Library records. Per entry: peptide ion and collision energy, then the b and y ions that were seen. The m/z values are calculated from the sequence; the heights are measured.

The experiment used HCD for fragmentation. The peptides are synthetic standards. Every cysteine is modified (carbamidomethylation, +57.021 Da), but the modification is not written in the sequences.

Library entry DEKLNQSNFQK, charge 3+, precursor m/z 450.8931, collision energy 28
147.113	31	y1
245.077	35	b2
275.171	15	y2
300.653	18	b5++
364.682	17	b6++
373.172	10	b3
376.190	2	y6++
408.198	2	b7++
422.240	45	y3
433.212	2	y7++
486.256	20	b4
536.283	79	y4
553.801	61	y9++
600.299	33	b5
618.323	10	y10++
623.315	100	y5
728.357	8	b6
751.373	9	y6
815.389	3	b7
865.416	4	y7
929.432	4	b8

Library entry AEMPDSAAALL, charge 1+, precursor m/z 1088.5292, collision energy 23
332.127	1	b3
429.180	1	b4
545.329	2	y6
631.239	5	b6
702.276	24	b7
757.409	34	y8
773.313	38	b8
844.351	76	b9
888.450	13	y9
957.435	100	b10

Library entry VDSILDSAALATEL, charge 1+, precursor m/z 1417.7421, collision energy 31
302.135	32	b3
415.219	54	b4
528.303	35	b5
643.330	28	b6
730.362	19	b7
801.399	60	b8
872.436	100	b9
985.520	35	b10

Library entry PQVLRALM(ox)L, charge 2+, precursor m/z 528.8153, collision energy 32
132.102	6	y1
226.119	100	b2
279.137	16	y2
297.690	2	b5++
325.187	21	b3
333.208	7	b6++
389.750	17	b7++
392.221	2	y3
438.271	2	b4
463.258	33	y4
480.289	2	y8++
594.372	7	b5
619.360	13	y5
665.409	10	b6
732.444	42	y6
778.493	22	b7
831.512	94	y7
925.529	5	b8
959.571	46	y8

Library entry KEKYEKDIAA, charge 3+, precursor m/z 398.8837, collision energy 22
161.092	16	y2
386.240	2	b3
461.237	10	b7++
469.253	1	y8++
517.298	4	y5
517.779	35	b8++
533.774	13	y9++
553.298	100	b9++
646.341	2	y6
678.346	2	b5
806.441	1	b6
921.468	1	b7

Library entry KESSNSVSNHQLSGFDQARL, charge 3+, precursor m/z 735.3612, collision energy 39
132.102	11	y1
258.145	11	b2
288.203	7	y2
359.240	7	y3
487.299	76	y4
535.747	7	b10++
599.776	6	b11++
602.326	11	y5
633.284	6	b6
636.328	9	y11++
732.352	6	b7
806.416	28	y7
893.448	100	y8
933.427	17	b9
1006.532	74	y9
1070.486	9	b10
1134.590	28	y10
1271.649	7	y11
1385.692	6	y12
1472.724	9	y13